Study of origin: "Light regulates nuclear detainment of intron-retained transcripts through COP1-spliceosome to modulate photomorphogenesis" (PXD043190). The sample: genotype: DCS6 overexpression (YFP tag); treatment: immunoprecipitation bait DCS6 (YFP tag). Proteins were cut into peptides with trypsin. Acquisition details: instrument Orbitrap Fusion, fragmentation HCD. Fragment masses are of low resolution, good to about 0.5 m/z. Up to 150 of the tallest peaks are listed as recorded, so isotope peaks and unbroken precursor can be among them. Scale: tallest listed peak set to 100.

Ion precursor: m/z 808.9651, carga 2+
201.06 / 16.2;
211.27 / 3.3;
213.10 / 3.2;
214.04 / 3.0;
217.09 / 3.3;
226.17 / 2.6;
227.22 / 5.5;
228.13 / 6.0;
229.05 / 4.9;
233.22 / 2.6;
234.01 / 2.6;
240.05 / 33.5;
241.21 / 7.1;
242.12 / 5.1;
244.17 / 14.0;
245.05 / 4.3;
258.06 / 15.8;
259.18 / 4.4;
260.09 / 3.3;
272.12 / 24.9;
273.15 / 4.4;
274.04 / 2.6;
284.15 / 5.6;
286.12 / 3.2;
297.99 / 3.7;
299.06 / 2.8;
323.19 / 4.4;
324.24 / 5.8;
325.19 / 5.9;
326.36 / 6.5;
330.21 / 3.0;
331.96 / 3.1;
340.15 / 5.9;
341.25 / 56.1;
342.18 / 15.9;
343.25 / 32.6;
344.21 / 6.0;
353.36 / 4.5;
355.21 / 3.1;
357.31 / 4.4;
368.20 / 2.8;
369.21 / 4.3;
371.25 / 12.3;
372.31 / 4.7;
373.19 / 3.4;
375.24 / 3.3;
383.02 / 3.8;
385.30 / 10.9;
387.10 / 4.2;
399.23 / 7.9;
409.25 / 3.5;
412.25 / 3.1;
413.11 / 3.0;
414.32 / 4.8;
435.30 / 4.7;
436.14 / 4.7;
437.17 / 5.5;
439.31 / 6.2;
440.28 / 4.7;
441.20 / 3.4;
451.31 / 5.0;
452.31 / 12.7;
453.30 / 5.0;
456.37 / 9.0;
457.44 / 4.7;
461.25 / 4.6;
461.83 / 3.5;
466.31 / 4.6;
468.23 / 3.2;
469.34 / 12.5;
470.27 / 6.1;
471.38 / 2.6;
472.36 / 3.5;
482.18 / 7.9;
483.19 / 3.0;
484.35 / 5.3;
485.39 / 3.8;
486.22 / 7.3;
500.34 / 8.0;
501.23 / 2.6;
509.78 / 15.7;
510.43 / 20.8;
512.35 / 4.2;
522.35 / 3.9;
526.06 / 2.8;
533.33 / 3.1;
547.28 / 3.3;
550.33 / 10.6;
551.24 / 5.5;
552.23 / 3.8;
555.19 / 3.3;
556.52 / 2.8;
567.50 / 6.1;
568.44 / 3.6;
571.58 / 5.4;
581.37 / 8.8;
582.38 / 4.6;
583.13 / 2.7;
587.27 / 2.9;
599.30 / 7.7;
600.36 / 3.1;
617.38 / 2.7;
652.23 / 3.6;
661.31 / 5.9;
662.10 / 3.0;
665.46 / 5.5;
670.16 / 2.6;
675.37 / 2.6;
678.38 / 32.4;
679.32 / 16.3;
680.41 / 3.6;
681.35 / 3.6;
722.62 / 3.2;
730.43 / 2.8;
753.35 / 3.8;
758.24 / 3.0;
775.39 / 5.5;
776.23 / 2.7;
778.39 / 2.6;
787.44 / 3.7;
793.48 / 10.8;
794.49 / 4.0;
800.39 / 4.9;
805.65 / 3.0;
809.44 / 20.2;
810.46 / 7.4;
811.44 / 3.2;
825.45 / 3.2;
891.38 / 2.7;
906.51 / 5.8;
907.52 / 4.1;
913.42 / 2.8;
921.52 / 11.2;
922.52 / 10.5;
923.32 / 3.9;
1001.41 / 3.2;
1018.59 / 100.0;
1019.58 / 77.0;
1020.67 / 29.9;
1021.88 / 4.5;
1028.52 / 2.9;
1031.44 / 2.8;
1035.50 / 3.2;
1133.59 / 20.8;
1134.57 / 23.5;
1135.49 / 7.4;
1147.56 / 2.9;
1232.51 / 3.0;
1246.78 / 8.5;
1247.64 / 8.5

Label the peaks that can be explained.
1018.59 y9, 1019.58 y9 isotope, 341.25 y3, 240.05 b3-H2O, 343.25 a4, 678.38 b7-H2O or y6-NH3, 1133.59 y10, 201.06 b2, 258.06 b3, 509.78 y9++, 244.17 y2, 452.31 y4-NH3 or y8-H2O++, 469.34 y4, 371.25 b4, 921.52 y8, 793.48 b8, 922.52 b9, 456.37 a5, 581.37 b6-H2O, 1246.78 y11, 1247.64 y11 isotope, 599.30 b6, 324.24 y3-NH3, 775.39 b8-H2O, 484.35 b5, 451.31 y4-H2O, 466.31 b5-H2O, 323.19 y3-H2O, 794.49 b8 isotope, 1035.50 b10, 600.36 b6 isotope, 776.23 b8-H2O isotope, 226.17 y2-H2O

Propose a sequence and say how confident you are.
VTGLLDPPELIQPPK (confident, 99%)